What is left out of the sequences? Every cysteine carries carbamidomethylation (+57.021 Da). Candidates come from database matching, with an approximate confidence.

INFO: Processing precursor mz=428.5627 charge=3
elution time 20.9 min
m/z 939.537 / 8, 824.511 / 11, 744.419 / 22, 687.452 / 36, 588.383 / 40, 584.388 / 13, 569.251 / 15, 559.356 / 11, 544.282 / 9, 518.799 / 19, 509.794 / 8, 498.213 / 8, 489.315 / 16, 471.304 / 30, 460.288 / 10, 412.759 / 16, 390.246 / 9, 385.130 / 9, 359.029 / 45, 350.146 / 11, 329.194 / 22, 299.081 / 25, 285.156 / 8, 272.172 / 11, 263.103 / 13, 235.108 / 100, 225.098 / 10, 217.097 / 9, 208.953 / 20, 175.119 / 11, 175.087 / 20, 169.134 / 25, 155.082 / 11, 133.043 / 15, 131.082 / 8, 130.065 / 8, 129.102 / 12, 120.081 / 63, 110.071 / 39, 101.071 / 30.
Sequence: PVDDICIAKPR
Assignment confidence: 0.90
Elemental formula: C55H94N16O17S
Error: -3.2 ppm
Explained intensity: 17%
Bonds covered: 6 of 10
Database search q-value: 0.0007
From protein: Antithrombin-III (Serpinc1, P32261)
Taxon: Mus musculus
Precursor neutral mass: 1282.666 Da
Cleavage: one end was not made by the enzyme
Assignments:
m/z 939.537 / 8 [?], 824.511 / 11 [?], 744.419 / 22 [y6], 687.452 / 36 [?], 588.383 / 40 [?], 584.388 / 13 [y5], 569.251 / 15 [?], 559.356 / 11 [?], 544.282 / 9 [y9 2+], 518.799 / 19 [?], 509.794 / 8 [?], 498.213 / 8 [?], 489.315 / 16 [?], 471.304 / 30 [y4], 460.288 / 10 [?], 412.759 / 16 [?], 390.246 / 9 [?], 385.130 / 9 [?], 359.029 / 45 [?], 350.146 / 11 [?], 329.194 / 22 [?], 299.081 / 25 [?], 285.156 / 8 [?], 272.172 / 11 [y2], 263.103 / 13 [?], 235.108 / 100 [?], 225.098 / 10 [?], 217.097 / 9 [?], 208.953 / 20 [?], 175.119 / 11 [y1], 175.087 / 20 [?], 169.134 / 25 [a2], 155.082 / 11 [?], 133.043 / 15 [imm C(cam)], 131.082 / 8 [?], 130.065 / 8 [?], 129.102 / 12 [?], 120.081 / 63 [?], 110.071 / 39 [?], 101.071 / 30 [?].

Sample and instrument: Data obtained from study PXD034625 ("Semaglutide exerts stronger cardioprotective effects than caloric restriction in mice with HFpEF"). The biological source of the sample is Mus musculus. The digest was prepared with trypsin. Fragmentation | HCD.